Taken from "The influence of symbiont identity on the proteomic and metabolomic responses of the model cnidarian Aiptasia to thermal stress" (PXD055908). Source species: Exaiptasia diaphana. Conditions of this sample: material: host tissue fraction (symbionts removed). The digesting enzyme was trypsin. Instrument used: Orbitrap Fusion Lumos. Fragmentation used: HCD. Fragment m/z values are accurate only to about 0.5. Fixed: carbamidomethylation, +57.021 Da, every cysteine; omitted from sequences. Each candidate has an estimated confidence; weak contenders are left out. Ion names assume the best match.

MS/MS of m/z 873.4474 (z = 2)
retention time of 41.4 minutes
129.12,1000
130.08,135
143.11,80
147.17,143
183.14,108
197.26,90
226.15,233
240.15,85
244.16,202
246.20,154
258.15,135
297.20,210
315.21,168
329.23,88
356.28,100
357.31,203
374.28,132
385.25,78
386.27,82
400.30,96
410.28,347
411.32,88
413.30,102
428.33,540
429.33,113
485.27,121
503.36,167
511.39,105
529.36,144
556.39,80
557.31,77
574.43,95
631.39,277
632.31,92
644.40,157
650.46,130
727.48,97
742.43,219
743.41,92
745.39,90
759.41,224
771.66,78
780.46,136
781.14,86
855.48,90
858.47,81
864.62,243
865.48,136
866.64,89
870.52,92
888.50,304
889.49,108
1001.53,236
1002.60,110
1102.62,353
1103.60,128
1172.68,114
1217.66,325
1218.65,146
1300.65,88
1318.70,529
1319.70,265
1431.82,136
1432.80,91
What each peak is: 147.17 -> y1 | 246.20 -> y2 | 374.28 -> y3 | 503.36 -> y4 | 574.43 -> y5 | 631.39 -> y6 | 759.41 -> y7 | 888.50 -> y8 | 1001.53 -> y9 | 1102.62 -> y10 | 1217.66 -> y11 | 1318.70 -> y12 | 1431.82 -> y13 | 780.46 -> y14++ | 315.21 -> b3 | 428.33 -> b4 | 529.36 -> b5 | 644.40 -> b6 | 745.39 -> b7 | 858.47 -> b8 | 1172.68 -> b11 | 129.12 -> y1-H2O | 356.28 -> y3-H2O | 357.31 -> y3-NH3 | 556.39 -> y5-H2O | 742.43 -> y7-NH3 | 870.52 -> y8-H2O | 1300.65 -> y12-H2O | 771.66 -> y14-H2O++ | 297.20 -> b3-H2O | 410.28 -> b4-H2O | 511.39 -> b5-H2O | 727.48 -> b7-H2O | 400.30 -> a4 | 864.62 -> p-H2O++ | 429.33 -> b4 iso1 | 632.31 -> y6 iso1 | 743.41 -> y7-NH3 iso1 | 889.49 -> y8 iso1 | 1002.60 -> y9 iso1 | 1103.60 -> y10 iso1 | 1218.65 -> y11 iso1 | 1319.70 -> y12 iso1 | 1432.80 -> y13 iso1
Proposed peptide: ADKLTDTLEQGAEQVK
Estimated probability: 0.99
Runners-up: none found
Modifications: none
Error: -2.3 ppm
Explained intensity: 79%
Backbone bonds with an ion: 14 of 15
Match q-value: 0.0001
Measured neutral mass: 1744.880 Da
Residues the ladder does not order: A1-D2